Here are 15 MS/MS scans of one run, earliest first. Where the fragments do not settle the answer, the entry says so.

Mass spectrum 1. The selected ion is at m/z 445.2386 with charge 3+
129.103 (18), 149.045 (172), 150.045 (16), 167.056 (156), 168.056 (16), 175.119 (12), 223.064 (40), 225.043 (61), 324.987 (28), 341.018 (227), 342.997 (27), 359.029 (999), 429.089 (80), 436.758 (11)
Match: RIKDANKDMSR
Estimated confidence: 60%
Identified fragments: 175.119 = y1

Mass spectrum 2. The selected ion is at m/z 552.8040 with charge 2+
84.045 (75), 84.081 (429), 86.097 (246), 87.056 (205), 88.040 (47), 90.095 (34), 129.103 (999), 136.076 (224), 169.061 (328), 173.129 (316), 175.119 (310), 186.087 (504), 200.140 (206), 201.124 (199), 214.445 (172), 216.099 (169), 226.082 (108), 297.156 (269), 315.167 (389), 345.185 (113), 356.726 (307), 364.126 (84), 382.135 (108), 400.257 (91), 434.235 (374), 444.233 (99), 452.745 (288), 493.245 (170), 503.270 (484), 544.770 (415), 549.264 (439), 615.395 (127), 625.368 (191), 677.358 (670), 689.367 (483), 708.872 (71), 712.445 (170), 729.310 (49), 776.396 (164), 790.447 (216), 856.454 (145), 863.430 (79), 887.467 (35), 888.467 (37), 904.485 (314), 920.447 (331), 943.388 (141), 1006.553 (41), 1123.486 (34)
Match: VTNIKDGTTR
Estimated confidence: 99%
Molecular formula: C45H81N15O17 | Share of listed intensity explained: 48% | Organism: Mus musculus
Identified fragments: 84.081 = imm. K-NH3 | 86.097 = imm. L/I | 87.056 = imm. N | 88.040 = imm. D | 173.129 = a2 | 175.119 = y1 | 201.124 = b2 | 216.099 = int. TN | 297.156 = b3-H2O | 315.167 = b3 | 434.235 = y4 | 444.233 = y8-NH3++ | 452.745 = y8++ | 503.270 = y9++ | 549.264 = y5 | 677.358 = y6 | 790.447 = y7 | 887.467 = y8-NH3 | 888.467 = y8-NH3 13C | 904.485 = y8

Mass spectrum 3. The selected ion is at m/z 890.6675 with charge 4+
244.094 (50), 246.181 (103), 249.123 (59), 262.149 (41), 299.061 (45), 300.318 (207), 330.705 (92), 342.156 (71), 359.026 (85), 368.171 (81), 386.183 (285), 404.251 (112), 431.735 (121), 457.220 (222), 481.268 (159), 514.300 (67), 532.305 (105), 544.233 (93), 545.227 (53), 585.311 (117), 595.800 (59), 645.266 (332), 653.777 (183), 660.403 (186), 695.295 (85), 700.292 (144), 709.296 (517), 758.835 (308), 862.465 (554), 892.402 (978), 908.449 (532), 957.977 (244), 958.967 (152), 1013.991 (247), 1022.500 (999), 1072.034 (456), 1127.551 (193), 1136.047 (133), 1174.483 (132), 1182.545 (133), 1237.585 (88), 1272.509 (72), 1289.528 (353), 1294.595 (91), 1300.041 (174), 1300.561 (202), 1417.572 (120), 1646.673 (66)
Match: FTHAKEEEDSDQVEVPRDQENDVSDKQSAVK
Estimated confidence: 99%
Molecular formula: C147H231N43O60 | Share of listed intensity explained: 76% | Organism: Mus musculus
Identified fragments: 244.094 = int. DQ | 246.181 = y2 | 249.123 = b2 | 330.705 = y6++ | 368.171 = b3-H2O | 386.183 = b3 | 404.251 = y4 | 431.735 = y8++ | 457.220 = b4 | 481.268 = y9++ | 514.300 = y5-H2O | 532.305 = y5 | 544.233 = b9++ | 585.311 = b5 | 595.800 = y11++ | 645.266 = b11++ | 660.403 = y6 | 700.292 = b12-H2O++ | 709.296 = b12++ | 758.835 = b13++ | 862.465 = y8 | 908.449 = y16++ | 957.977 = y17++ | 1013.991 = y18-NH3++ | 1022.500 = y18++ | 1072.034 = y19++ | 1127.551 = y20-NH3++ | 1136.047 = y20++ | 1174.483 = b10 | 1272.509 = b11-NH3 | 1289.528 = b11 | 1294.595 = y23++ | 1300.041 = b22++ | 1417.572 = b12

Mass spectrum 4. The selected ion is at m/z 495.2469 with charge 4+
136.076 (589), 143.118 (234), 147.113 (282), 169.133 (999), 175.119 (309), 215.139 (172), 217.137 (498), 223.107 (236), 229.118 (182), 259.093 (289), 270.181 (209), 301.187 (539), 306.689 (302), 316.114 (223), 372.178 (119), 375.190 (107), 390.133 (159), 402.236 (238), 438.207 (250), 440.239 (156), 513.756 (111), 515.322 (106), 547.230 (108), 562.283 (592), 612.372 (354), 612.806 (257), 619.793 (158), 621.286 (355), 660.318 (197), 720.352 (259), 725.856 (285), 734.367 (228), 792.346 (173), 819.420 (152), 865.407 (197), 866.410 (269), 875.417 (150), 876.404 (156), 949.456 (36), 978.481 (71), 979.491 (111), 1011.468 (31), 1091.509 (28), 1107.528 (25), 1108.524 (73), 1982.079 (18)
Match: LDEAVPETPLDRSDQHR
Estimated confidence: 90%
Molecular formula: C82H132N26O31 | Share of listed intensity explained: 24% | Organism: Mus musculus
Identified fragments: 175.119 = y1 | 229.118 = b2 | 316.114 = int. DEA | 375.190 = y9+++ | 440.239 = y3 | 513.756 = y8++ | 562.283 = y9++ | 612.806 = y10++ | 660.318 = b12-NH3++ | 725.856 = y12++ | 875.417 = y15++
Probable co-eluting peptide: LMEEIMSEKENK, charge 3, m/z 494.24; its peaks: 147.113 = y1 | 734.367 = y6 | 865.407 = y7 | 1091.509 = b9 | 1107.528 = y9

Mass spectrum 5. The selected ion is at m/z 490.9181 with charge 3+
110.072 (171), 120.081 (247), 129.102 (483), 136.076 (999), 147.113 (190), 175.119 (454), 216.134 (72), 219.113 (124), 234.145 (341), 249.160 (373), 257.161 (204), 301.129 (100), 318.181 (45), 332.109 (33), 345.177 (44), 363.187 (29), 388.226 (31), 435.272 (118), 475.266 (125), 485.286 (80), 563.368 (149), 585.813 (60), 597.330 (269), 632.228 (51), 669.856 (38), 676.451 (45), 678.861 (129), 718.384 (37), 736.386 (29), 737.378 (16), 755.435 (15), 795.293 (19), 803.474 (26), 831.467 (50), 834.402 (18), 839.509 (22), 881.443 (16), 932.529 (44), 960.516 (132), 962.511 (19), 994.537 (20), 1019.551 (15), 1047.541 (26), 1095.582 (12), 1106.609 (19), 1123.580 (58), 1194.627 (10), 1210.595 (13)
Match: YHSDEYIKFLR
Estimated confidence: 99%
Molecular formula: C69H99N17O19 | Share of listed intensity explained: 44% | Organism: Mus musculus
Identified fragments: 110.072 = imm. H | 120.081 = imm. F | 136.076 = imm. Y | 175.119 = y1 | 301.129 = b2 | 332.109 = int. SDE | 435.272 = y3 | 563.368 = y4 | 585.813 = y9++ | 632.228 = b5 | 676.451 = y5 | 795.293 = b6 | 839.509 = y6
Probable co-eluting peptide: LYSTIRPYLESK, charge 3, m/z 490.60; its peaks: 147.113 = y1 | 234.145 = y2 | 363.187 = y3 | 736.386 = y6 | 831.467 = b7 | 994.537 = b8

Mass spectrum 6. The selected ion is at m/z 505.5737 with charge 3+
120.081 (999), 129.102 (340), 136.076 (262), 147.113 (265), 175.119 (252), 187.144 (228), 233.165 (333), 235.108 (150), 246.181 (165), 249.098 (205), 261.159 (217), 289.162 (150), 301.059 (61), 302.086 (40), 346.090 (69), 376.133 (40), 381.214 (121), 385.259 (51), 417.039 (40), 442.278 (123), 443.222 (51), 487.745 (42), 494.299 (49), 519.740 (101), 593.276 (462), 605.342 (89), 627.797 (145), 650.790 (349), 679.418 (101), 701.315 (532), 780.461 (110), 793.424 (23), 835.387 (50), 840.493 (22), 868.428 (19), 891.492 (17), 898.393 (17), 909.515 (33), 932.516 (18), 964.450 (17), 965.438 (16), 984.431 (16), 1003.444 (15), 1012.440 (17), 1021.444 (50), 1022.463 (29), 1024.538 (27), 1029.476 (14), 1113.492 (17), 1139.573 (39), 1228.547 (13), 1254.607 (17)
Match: ITDFGEFMRENR
Estimated confidence: 99%
Molecular formula: C65H99N19O21S | Share of listed intensity explained: 48% | Organism: Mus musculus
Identified fragments: 120.081 = imm. F | 175.119 = y1 | 187.144 = a2 | 289.162 = y2 | 519.740 = y8++ | 593.276 = y9++ | 650.790 = y10++ | 701.315 = y11++ | 835.387 = y6-NH3 | 1021.444 = y8-NH3

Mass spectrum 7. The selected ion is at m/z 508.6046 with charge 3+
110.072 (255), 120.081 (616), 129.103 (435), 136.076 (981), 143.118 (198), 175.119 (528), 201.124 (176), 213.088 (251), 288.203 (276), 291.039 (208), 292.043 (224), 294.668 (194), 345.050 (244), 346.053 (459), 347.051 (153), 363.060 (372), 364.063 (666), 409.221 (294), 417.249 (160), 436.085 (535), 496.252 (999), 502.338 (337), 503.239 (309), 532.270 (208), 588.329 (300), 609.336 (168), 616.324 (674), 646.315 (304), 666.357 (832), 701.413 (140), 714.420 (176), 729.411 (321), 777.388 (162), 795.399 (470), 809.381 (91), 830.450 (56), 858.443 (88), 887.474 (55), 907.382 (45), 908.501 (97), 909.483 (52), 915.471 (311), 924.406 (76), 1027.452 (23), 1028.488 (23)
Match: MRQSILEGLSFSR
Estimated confidence: 99%
Molecular formula: C65H110N20O20S | Share of listed intensity explained: 48% | Organism: Mus musculus
Identified fragments: 120.081 = imm. F | 175.119 = y1 | 201.124 = int. SI | 409.221 = y3 | 496.252 = y4 | 503.239 = b4 | 588.329 = a5 | 609.336 = y5 | 616.324 = b5 | 666.357 = y6 | 701.413 = a6 | 729.411 = b6 | 777.388 = y7-H2O | 795.399 = y7 | 858.443 = b7 | 887.474 = a8 | 915.471 = b8

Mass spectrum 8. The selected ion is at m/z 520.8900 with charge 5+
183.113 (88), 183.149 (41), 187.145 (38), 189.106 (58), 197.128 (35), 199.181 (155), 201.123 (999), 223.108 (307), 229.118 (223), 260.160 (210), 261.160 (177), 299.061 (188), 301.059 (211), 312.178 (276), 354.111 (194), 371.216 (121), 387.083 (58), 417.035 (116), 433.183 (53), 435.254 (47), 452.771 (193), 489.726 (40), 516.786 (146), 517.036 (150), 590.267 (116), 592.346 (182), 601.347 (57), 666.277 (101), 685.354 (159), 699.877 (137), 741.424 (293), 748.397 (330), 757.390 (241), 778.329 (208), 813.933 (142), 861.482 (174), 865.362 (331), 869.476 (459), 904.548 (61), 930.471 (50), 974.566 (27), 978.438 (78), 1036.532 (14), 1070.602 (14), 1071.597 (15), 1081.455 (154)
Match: FRTLTELILDAQEHVKNPYKGK
Estimated confidence: 90%
Molecular formula: C118H190N32O34 | Share of listed intensity explained: 18% | Organism: Mus musculus
Identified fragments: 592.346 = y5 | 601.347 = b5-H2O | 699.877 = y12++ | 748.397 = b6 | 757.390 = y13++ | 813.933 = y14++ | 861.482 = b7 | 974.566 = b8 | 1070.602 = y9 | 1071.597 = y9 13C

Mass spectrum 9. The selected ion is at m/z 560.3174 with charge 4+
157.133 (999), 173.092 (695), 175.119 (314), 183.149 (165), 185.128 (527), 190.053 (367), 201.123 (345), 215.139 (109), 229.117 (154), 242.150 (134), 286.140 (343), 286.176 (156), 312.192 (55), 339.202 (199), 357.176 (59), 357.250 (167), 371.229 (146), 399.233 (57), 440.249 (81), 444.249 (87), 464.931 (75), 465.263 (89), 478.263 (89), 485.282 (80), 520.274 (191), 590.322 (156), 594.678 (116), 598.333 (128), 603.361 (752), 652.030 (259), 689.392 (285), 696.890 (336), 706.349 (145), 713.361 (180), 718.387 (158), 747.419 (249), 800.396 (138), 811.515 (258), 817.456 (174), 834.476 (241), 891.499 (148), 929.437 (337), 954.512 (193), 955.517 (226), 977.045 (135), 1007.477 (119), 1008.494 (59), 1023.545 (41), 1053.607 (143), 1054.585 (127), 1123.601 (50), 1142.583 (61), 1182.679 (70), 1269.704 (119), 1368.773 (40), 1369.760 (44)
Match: TALGDIGNKVSEELQARVPLK
Estimated confidence: 90%
Molecular formula: C97H168N28O32 | Share of listed intensity explained: 26% | Organism: Mus musculus
Identified fragments: 173.092 = b2 | 242.150 = int. ALG | 286.140 = int. LGD | 286.176 = b3 | 357.176 = int. ALGD | 357.250 = y3 | 399.233 = int. GNKV | 520.274 = b11-NH3++ | 689.392 = y19+++ | 811.515 = y7 | 834.476 = y15++ | 977.045 = y18++ | 1182.679 = y10 | 1269.704 = y11 | 1368.773 = y12

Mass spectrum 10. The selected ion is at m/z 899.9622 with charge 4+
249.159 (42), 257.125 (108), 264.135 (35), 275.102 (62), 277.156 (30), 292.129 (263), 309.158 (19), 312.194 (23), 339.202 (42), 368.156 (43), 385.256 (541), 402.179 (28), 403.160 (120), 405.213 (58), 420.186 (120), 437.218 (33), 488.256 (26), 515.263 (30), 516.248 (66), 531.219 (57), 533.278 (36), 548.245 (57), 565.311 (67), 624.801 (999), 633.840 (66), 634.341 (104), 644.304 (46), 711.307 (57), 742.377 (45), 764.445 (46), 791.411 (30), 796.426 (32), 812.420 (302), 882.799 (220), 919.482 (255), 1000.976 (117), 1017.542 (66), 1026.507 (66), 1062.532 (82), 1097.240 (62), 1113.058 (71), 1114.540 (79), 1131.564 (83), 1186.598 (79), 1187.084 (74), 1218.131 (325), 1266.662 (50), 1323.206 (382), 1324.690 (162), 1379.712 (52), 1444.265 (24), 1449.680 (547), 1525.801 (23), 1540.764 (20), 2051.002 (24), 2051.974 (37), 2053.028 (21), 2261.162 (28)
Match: YQQQYLQPLPLTHYELVTDTFGHRAPDPLR
Estimated confidence: 90%
Molecular formula: C165H246N44O47 | Share of listed intensity explained: 46% | Organism: Mus musculus
Identified fragments: 249.159 = int. YL-CO | 257.125 = int. QQ | 264.135 = a2 | 275.102 = b2-NH3 | 277.156 = int. YL | 292.129 = b2 | 312.194 = int. PLT | 339.202 = int. LQP | 385.256 = y3 | 402.179 = b3-H2O | 403.160 = b3-NH3 | 405.213 = int. QYL | 420.186 = b3 | 515.263 = int. LTHY | 531.219 = b4-NH3 | 548.245 = b4 | 633.840 = y11++ | 711.307 = b5 | 742.377 = y19+++ | 791.411 = y14++ | 812.420 = y21+++ | 1062.532 = y18++ | 1113.058 = y19++ | 1218.131 = y21++ | 1266.662 = y11 | 1323.206 = y23++ | 1540.764 = b26-NH3++

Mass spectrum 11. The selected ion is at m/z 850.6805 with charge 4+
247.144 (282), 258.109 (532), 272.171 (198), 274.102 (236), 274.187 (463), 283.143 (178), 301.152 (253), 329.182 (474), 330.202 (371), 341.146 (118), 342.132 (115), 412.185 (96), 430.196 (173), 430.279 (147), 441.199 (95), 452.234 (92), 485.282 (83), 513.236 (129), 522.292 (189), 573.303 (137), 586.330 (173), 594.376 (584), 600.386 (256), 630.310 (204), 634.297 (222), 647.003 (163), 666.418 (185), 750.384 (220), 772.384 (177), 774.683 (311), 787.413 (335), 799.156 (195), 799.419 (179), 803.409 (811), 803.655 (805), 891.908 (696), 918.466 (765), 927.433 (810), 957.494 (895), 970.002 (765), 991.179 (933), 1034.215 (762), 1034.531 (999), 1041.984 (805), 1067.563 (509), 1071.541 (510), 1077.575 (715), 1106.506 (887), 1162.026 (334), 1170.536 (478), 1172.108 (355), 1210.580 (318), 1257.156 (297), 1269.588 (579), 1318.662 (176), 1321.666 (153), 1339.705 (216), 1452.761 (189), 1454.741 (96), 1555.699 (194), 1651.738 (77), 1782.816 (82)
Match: TAQETVQEGIFEKHLDDLISIEEDAGTRVR
Estimated confidence: 90%
Molecular formula: C145H235N41O53 | Share of listed intensity explained: 18% | Organism: Mus musculus
Identified fragments: 274.187 = y2 | 283.143 = b3-H2O | 301.152 = b3 | 330.202 = y6++ | 412.185 = b4-H2O | 430.196 = b4 | 452.234 = y8++ | 513.236 = b5-H2O | 573.303 = y10++ | 630.310 = b6 | 647.003 = y17+++ | 787.413 = y14++ | 970.002 = y17++ | 1172.108 = y20++ | 1257.156 = y22++ | 1321.666 = y23++

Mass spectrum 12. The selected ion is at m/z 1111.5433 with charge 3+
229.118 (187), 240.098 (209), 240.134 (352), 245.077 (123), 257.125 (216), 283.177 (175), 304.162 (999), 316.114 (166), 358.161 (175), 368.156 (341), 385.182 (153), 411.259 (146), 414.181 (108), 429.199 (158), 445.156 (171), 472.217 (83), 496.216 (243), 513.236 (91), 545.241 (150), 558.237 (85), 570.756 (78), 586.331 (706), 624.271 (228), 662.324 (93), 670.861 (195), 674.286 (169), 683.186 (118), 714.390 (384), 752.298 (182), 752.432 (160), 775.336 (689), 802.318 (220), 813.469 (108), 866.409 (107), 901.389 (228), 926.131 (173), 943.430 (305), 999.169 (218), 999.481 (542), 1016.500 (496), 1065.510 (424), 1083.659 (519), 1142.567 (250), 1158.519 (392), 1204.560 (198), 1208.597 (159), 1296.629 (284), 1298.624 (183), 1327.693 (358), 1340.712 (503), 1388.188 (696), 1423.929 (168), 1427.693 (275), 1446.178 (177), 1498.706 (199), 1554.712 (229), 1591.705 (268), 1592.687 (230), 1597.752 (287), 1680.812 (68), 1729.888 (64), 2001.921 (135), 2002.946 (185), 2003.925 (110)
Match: IDEAEPLNDEELEEKEKLLTQGFTNWNK
Estimated confidence: 90%
Molecular formula: C146H226N36O53 | Share of listed intensity explained: 10% | Organism: Mus musculus
Identified fragments: 229.118 = b2 | 358.161 = b3 | 429.199 = b4 | 558.237 = b5 | 662.324 = y5 | 866.409 = y7 | 1208.597 = y10 | 1388.188 = y23++

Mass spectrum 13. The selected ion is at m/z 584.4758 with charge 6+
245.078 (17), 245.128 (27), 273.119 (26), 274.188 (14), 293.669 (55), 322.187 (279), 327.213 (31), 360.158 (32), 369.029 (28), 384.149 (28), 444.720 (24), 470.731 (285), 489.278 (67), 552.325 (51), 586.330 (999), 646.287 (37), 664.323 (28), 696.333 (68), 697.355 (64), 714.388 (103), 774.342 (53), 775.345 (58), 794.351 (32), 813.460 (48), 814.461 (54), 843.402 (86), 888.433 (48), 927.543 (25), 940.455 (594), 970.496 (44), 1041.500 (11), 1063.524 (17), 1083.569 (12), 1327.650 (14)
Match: RGLPQLGTLGAGNHYAEIQVVDEIFNEYAAKK
Estimated confidence: 60%
Identified fragments: 327.213 = b3 | 552.325 = b5 | 664.323 = y11++ | 970.496 = y8 | 1083.569 = y9 | 1327.650 = y11

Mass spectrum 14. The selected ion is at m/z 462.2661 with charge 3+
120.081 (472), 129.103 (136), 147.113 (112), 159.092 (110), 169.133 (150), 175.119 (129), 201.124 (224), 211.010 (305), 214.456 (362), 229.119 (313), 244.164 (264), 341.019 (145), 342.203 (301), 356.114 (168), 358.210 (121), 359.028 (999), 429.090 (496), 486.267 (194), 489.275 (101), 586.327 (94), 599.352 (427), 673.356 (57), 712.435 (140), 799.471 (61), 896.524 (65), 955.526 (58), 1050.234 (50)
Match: IDLFPSLLQNPK
Estimated confidence: 99%
Molecular formula: C65H105N15O18 | Share of listed intensity explained: 51% | Organism: Mus musculus
Identified fragments: 120.081 = imm. F | 129.103 = y1-H2O | 147.113 = y1 | 201.124 = a2 | 229.119 = b2 | 244.164 = y2 | 342.203 = b3 | 358.210 = y3 | 486.267 = y4 | 489.275 = b4 | 586.327 = b5 | 599.352 = y5 | 673.356 = b6 | 712.435 = y6 | 799.471 = y7 | 896.524 = y8

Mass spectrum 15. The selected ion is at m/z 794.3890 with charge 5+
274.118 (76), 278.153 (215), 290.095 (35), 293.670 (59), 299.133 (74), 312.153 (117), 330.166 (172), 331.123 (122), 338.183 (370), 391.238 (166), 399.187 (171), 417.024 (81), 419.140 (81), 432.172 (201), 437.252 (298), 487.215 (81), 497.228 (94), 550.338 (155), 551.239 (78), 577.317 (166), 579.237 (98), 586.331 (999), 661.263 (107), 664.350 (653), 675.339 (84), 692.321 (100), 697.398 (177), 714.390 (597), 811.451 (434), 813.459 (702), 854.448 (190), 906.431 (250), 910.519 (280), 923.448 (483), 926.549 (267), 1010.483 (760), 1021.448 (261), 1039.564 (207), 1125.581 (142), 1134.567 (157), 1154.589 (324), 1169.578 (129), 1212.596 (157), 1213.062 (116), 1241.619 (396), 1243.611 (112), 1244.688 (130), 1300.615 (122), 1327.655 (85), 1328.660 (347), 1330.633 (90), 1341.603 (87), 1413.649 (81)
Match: TSQDFLFSQLQHLPFSNKEHEISMLSQMSWLMK
Estimated confidence: 90%
Molecular formula: C178H271N45O52S3 | Share of listed intensity explained: 29% | Organism: Mus musculus
Identified fragments: 278.153 = y2 | 299.133 = b3-H2O | 312.153 = int. EIS-H2O | 330.166 = int. EIS | 331.123 = int. SQD | 391.238 = y3 | 432.172 = b4 | 497.228 = y8-NH3++ | 577.317 = y4 | 579.237 = b5 | 664.350 = y5 | 692.321 = b6 | 923.448 = y7 | 1010.483 = y8

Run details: Sample from Mus musculus. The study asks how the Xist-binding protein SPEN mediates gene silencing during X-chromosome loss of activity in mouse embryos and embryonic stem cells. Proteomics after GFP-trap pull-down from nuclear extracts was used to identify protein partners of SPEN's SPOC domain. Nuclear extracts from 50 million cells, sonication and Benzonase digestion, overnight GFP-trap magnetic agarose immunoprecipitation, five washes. The sample: material: nuclear extract; extract: GFP-trap immunoprecipitate. Enzymatic digestion was performed using trypsin. Setup: Q Exactive HF-X, HCD.